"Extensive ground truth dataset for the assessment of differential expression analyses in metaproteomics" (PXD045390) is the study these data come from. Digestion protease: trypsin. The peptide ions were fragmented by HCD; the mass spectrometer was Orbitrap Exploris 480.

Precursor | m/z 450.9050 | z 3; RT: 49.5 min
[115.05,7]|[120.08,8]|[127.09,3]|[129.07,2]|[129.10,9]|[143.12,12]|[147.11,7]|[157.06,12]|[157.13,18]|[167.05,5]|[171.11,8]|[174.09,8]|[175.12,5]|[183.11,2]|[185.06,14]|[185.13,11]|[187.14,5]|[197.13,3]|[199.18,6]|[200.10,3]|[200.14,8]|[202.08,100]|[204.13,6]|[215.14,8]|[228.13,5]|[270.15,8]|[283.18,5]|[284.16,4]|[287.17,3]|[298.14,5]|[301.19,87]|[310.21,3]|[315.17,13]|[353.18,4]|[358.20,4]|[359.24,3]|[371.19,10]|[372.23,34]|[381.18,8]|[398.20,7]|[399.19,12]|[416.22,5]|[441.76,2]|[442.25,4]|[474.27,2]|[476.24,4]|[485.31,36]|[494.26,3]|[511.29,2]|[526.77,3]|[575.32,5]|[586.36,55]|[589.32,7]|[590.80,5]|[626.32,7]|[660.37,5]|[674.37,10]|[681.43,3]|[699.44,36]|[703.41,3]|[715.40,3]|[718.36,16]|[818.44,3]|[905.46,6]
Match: VAGAFSDKTDAIR [90%]
PTMs: none; Molecular formula: C58H95N17O20; Matched intensity: 12%; Measured neutral mass: 1349.693 Da; Residues whose order the peaks leave open: A11-I12
What each peak is:
[115.05,7] <unknown>|[120.08,8] <immonium F>|[127.09,3] <unknown>|[129.07,2] <unknown>|[129.10,9] <unknown>|[143.12,12] <a2>|[147.11,7] <unknown>|[157.06,12] <unknown>|[157.13,18] <unknown>|[167.05,5] <unknown>|[171.11,8] <b2>|[174.09,8] <unknown>|[175.12,5] <y1>|[183.11,2] <unknown>|[185.06,14] <unknown>|[185.13,11] <unknown>|[187.14,5] <unknown>|[197.13,3] <unknown>|[199.18,6] <unknown>|[200.10,3] <unknown>|[200.14,8] <a3>|[202.08,100] <unknown>|[204.13,6] <unknown>|[215.14,8] <unknown>|[228.13,5] <b3>|[270.15,8] <unknown>|[283.18,5] <unknown>|[284.16,4] <unknown>|[287.17,3] <unknown>|[298.14,5] <unknown>|[301.19,87] <unknown>|[310.21,3] <unknown>|[315.17,13] <unknown>|[353.18,4] <unknown>|[358.20,4] <unknown>|[359.24,3] <y3>|[371.19,10] <unknown>|[372.23,34] <unknown>|[381.18,8] <unknown>|[398.20,7] <unknown>|[399.19,12] <unknown>|[416.22,5] <unknown>|[441.76,2] <unknown>|[442.25,4] <unknown>|[474.27,2] <y4>|[476.24,4] <unknown>|[485.31,36] <unknown>|[494.26,3] <unknown>|[511.29,2] <unknown>|[526.77,3] <y9++>|[575.32,5] <y5>|[586.36,55] <unknown>|[589.32,7] <unknown>|[590.80,5] <y11++>|[626.32,7] <y12++>|[660.37,5] <unknown>|[674.37,10] <unknown>|[681.43,3] <unknown>|[699.44,36] <unknown>|[703.41,3] <y6>|[715.40,3] <unknown>|[718.36,16] <unknown>|[818.44,3] <y7>|[905.46,6] <y8>
Likely co-fragmented peptide: SNLTIAPGK [z=2] - y1 147.11, b2 202.08, y2 204.13, y3 301.19, b3 315.17, y4 372.23, b4 416.22, y5 485.31, y6 586.36, y7 699.44